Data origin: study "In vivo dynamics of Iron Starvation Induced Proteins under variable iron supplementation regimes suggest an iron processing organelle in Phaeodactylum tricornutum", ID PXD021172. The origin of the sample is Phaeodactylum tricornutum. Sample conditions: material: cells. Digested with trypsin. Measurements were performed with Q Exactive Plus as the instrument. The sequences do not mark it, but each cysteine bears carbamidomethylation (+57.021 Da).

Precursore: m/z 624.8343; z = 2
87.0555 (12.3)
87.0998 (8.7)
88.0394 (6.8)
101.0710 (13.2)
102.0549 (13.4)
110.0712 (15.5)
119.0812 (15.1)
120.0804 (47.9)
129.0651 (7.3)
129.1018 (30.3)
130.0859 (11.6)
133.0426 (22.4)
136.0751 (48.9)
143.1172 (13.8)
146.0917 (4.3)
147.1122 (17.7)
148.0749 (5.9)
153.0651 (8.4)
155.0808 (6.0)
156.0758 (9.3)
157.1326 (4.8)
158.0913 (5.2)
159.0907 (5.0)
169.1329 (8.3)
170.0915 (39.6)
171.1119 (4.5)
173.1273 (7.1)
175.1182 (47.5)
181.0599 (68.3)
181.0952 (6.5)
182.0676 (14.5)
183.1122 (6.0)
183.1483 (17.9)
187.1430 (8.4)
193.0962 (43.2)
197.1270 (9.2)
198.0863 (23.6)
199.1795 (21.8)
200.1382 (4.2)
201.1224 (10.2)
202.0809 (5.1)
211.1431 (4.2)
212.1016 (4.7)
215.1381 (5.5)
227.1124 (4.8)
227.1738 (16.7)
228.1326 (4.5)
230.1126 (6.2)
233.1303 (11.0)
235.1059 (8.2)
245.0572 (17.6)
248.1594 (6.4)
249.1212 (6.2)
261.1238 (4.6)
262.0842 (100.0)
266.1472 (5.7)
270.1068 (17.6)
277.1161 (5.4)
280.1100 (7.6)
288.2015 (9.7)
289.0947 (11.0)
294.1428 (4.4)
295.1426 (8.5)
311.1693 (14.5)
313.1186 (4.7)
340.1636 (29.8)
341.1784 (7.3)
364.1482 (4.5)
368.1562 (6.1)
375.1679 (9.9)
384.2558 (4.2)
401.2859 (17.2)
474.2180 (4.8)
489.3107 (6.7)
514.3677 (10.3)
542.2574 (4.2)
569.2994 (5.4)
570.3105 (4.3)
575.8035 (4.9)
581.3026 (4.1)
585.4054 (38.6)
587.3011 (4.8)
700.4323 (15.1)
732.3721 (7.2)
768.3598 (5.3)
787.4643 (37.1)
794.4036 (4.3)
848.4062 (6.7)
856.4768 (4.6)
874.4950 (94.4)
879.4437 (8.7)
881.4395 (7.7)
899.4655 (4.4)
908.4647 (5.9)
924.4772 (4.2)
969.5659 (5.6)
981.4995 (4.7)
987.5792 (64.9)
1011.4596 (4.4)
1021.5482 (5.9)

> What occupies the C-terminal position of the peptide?
R, that is, arginine.

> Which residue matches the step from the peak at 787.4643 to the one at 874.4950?
They sit 87.0307 apart, and that matches serine (S) (residue mass 87.0320).

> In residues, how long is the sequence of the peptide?
11 amino acid residues.

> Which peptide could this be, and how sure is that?
NM[+15.9949]LSSDAILIR (confident)

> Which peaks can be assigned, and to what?
  87.06 a1
  88.04 imm D
  158.09 y1-NH3
  175.12 y1
  198.09 b2-CH4SO
  245.06 b2-NH3
  262.08 b2
  288.20 y2
  311.17 b3-CH4SO
  375.17 b3
  384.26 y3-NH3
  401.29 y3
  514.37 y4
  585.41 y5
  700.43 y6
  787.46 y7
  856.48 y8-H2O
  874.50 y8
  969.57 y9-H2O
  987.58 y9